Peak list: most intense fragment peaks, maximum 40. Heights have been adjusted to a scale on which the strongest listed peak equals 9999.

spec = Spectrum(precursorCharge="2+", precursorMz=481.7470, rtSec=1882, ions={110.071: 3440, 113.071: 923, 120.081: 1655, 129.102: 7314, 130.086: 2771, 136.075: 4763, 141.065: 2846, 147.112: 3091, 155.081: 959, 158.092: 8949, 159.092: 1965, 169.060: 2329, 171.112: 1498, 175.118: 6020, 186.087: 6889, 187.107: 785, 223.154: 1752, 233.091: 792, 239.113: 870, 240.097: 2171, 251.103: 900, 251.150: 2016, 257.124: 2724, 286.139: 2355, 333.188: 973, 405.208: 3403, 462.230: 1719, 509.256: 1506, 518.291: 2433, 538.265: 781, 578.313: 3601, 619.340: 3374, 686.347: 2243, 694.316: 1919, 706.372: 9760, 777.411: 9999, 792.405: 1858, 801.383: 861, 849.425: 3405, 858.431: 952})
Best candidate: NAASTLTER (0.99)
PTMs: none | Calculated monoisotopic mass: 961.4829 Da | Precursor error: -3.6 ppm | Bond coverage: 6 of 8 | Protein: Ankyrin repeat domain-containing protein 40 (ANKRD40, Q6AI12) | Protein's organism: Homo sapiens | Observed mass: 961.479 Da
What each peak is: 175.12 [y1]; 405.21 [y3]; 518.29 [y4]; 619.34 [y5]; 706.37 [y6]; 777.41 [y7]; 186.09 [b2]; 257.12 [b3]; 169.06 [b2-NH3]; 239.11 [b3-H2O]; 240.10 [b3-NH3]; 158.09 [a2]

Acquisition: Taxonomy: Homo sapiens. Proteolytic enzyme: trypsin. These are HCD spectra.